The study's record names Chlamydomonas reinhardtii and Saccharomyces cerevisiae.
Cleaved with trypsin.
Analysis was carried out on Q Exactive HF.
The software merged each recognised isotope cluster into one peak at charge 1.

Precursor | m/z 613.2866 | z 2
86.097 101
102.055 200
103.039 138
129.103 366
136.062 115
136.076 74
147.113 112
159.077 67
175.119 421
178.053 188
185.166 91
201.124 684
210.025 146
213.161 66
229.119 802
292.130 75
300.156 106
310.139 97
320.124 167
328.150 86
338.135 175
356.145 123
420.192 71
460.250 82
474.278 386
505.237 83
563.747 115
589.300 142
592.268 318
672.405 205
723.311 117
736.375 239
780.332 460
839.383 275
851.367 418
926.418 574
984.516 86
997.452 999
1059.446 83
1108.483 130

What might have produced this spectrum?
VEASCFDGNKR, probability 99%

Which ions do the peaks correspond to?
y1+: 175.119
y4+: 474.278
y5+: 589.300
y6+: 736.375
y7+: 839.383
y7++: 420.192
y8+: 926.418
y9+: 997.452
y10++: 563.747
b2+: 229.119
b3+: 300.156
y10-H2O+: 1108.483
a2+: 201.124
internal AS: 159.077
internal FDG: 320.124
immonium E: 102.055

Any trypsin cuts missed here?
Missed cleavages: 1; C-terminal to K10.